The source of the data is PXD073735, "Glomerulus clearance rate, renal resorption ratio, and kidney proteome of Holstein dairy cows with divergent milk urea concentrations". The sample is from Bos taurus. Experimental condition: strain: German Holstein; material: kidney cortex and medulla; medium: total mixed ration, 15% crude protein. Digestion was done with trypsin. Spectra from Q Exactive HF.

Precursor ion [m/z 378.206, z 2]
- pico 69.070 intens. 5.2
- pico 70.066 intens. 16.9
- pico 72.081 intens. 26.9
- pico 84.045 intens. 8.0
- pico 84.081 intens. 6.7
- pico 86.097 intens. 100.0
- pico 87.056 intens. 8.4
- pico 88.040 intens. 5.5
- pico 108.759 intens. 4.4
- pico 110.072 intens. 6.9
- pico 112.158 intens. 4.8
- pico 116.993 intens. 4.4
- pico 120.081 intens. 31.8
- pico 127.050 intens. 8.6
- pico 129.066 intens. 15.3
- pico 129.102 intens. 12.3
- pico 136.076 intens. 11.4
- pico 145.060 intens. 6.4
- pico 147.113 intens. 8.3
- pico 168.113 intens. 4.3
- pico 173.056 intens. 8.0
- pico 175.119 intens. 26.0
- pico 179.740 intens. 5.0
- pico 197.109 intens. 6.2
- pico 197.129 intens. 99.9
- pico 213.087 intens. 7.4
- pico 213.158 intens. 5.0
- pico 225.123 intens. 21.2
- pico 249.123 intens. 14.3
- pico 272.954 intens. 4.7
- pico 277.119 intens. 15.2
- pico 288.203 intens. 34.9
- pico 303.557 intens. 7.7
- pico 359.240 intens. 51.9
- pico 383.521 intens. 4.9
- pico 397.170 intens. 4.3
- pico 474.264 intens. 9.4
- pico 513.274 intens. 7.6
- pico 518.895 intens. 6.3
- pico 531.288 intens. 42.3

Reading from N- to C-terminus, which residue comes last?
Arginine, R.

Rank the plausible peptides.
(pyro)-QIGDALR, 98%

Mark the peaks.
| m/z | ion |
|---|---|
| 84.045 | a1 |
| 86.097 | Imm-L/I |
| 88.040 | Imm-D |
| 145.060 | GD-CO internal |
| 173.056 | GD internal |
| 175.119 | y1 |
| 197.129 | a2 |
| 225.123 | b2 |
| 288.203 | y2 |
| 359.240 | y3 |
| 397.170 | b4 |
| 474.264 | y4 |
| 513.274 | y5-H2O |
| 531.288 | y5 |

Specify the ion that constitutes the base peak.
Ion Imm-L/I is the peak at m/z 86.097: the immonium ion of leucine or isoleucine.